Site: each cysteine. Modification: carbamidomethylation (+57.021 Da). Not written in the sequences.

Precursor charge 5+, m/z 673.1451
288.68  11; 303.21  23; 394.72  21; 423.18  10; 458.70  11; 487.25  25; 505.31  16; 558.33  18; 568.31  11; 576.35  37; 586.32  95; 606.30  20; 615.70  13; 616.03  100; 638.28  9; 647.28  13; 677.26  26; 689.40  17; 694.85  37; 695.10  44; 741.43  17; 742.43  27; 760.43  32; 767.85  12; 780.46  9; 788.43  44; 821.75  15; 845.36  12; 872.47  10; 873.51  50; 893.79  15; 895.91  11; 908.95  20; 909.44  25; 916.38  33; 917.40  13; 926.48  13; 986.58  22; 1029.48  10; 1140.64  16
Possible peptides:
#1 KSEAAVPPWVDSHDEETIQQQILALSADKR, probability 0.90
Precursor mass error: -1.7 ppm
Share of listed intensity explained: 33%
Bond coverage: 9 of 29
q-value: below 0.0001
Order taken from the database: K1-A5, P8-T17, I18-Q21, L25-D28, K29-R30
Assigned peaks: 303.21 -> y(2), 689.40 -> y(6), 760.43 -> y(7), 873.51 -> y(8), 986.58 -> y(9), 742.43 -> y(13)^2, 893.79 -> y(23)^3, 487.25 -> b(5), 586.32 -> b(6), 568.31 -> b(6)-H2O

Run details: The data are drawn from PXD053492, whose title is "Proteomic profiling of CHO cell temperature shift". Taxon: Cricetulus griseus. Sample conditions: strain: CHO-K1 (monoclonal antibody producing); material: cells; medium: SFM-II; treatment: 37 °C (no shift). Digestion enzyme: trypsin. Fragmentation: HCD; instrument: Orbitrap Eclipse.